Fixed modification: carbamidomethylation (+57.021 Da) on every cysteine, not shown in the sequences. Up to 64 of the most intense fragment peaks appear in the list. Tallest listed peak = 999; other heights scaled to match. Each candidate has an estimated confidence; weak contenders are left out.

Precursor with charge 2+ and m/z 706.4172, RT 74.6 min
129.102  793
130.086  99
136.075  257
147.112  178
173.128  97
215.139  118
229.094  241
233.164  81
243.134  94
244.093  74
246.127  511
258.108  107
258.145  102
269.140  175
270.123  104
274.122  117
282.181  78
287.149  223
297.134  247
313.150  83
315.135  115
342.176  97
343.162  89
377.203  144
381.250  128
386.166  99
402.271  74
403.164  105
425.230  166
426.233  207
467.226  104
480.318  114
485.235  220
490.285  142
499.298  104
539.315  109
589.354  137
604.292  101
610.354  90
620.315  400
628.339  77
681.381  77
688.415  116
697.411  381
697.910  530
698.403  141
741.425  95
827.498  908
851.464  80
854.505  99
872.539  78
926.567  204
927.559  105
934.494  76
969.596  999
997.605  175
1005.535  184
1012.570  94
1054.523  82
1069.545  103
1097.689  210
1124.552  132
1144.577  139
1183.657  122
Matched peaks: 147.112 -> y1 +K, 377.203 -> y3 +TE, 490.285 -> y4 +L, 589.354 -> y5 +V, 688.415 -> y6 +V, 872.539 -> y8 +AL, 969.596 -> y9 +P, 1097.689 -> y10 +K, 129.102 -> y1-H2O, 130.086 -> y1-NH3, 258.145 -> y2-H2O, 297.134 -> b2-H2O, 425.230 -> b3-H2O, 287.149 -> a2, 697.411 -> parent-H2O^2, 697.910 -> parent-NH3^2, 282.181 -> internal-PAL, 381.250 -> internal-PALV, 480.318 -> internal-PALVV
Best candidate: QWKPALVVLTEK (99%)
Elemental formula: C67H110N16O17
Monoisotopic mass: 1410.8235 Da
Precursor error: -2.6 ppm
Bonds covered: 8 of 11
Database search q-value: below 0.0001
Protein: Beta-1-syntrophin (SNTB1, Q13884)
Position in protein: 340-351
Residues whose order the peaks leave open: Q1-W2, A5-L6, T10-E11
Another precursor seems to contribute: GAVDAAVPTNIIAAK, 2+, precursor 705.90. Ions: 343.162 -> b4, 402.271 -> y4, 485.235 -> b6, 827.498 -> y8, 926.567 -> y9, 997.605 -> y10, 1183.657 -> y12

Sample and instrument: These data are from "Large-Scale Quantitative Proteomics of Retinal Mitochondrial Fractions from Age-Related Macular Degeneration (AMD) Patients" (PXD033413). The sample is from Homo sapiens. Sample conditions: material: retinal pigment epithelium, organelle-enriched fraction; clinical group: early AMD (Minnesota Grading System stage 2). The peptides come from proteins digested with trypsin. Instrument for these spectra: Orbitrap Fusion Lumos.